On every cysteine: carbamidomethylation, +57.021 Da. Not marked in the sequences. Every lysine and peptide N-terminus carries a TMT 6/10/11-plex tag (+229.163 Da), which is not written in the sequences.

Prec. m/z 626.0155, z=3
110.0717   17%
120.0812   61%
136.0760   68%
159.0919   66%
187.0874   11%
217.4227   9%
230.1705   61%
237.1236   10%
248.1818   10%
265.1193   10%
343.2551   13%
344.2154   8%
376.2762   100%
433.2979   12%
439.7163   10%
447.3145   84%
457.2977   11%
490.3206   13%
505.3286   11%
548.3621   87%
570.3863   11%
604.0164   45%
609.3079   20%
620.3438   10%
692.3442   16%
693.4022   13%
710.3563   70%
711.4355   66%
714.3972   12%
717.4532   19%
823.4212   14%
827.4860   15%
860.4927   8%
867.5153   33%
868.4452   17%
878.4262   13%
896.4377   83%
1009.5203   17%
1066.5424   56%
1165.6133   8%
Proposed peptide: SYETWIGVYTAK
Conf.: 99%
Monoisotopic mass: 1875.0184 Da
Precursor mass error: +3.3 ppm
Cleavages seen: 9 of 11
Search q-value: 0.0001
Source protein: Mammalian ependymin-related protein 1 (Epdr1, Q5XII0)
Protein's organism: Rattus norvegicus
Observed mass: 1875.025 Da
Annotated peaks:
- y1 +K, 376.2762
- y2 +A, 447.3145
- y3 +T, 548.3621
- y6 +GVY, 867.5153
- b3 +SYE, 609.3079
- b4 +T, 710.3563
- b5 +W, 896.4377
- b6 +I, 1009.5203
- b7 +G, 1066.5424
- b8 +V, 1165.6133
- b4-H2O, 692.3442
- b5-H2O, 878.4262
- a5, 868.4452
- p-NH3³⁺, 620.3438
- int(YT-CO), 237.1236
- int(YT), 265.1193
- imm Y, 136.0760
- imm W, 159.0919
- cleaved tag, 230.1705

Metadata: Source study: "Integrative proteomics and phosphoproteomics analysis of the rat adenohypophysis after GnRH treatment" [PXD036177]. Sampled organism(s): Rattus norvegicus. Recorded for this sample: material: adenohypophysis; multiplexed conditions: negative control and GnRH (gonadorelin) treated. The protease used was trypsin. The peptide ions were fragmented by HCD; the mass spectrometer was Q Exactive HF.